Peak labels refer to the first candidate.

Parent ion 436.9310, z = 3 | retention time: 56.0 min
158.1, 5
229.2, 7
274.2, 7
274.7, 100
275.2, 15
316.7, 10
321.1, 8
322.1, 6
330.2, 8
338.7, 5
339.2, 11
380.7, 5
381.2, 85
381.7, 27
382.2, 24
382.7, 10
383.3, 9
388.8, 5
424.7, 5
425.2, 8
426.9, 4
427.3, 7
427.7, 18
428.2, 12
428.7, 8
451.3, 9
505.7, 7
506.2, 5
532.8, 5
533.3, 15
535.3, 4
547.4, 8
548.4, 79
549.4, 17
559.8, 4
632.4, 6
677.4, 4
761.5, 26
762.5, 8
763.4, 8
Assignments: y2²⁺ 274.7 | y6³⁺ 316.7 | y4²⁺ 339.2 | b5²⁺ 381.2 | y1 451.3 | y2 548.4 | y2+i 549.4 | b5 761.5 | b5+i 762.5
Call: [+304.2054]-GDRGAPK[+304.2054] [moderate]

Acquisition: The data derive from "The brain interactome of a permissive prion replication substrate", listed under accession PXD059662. Organism(s): Mus musculus. Sample details: material: brain; treatment: in vivo formaldehyde crosslinking (transcardiac perfusion); extract: anti-PrP immunoprecipitation eluate (HuM-D18 Fab), tryptic peptides. The protease used was trypsin. The instrument was Orbitrap Fusion, and the fragmentation method was CID. Expect fragment mass errors of up to 0.5 m/z.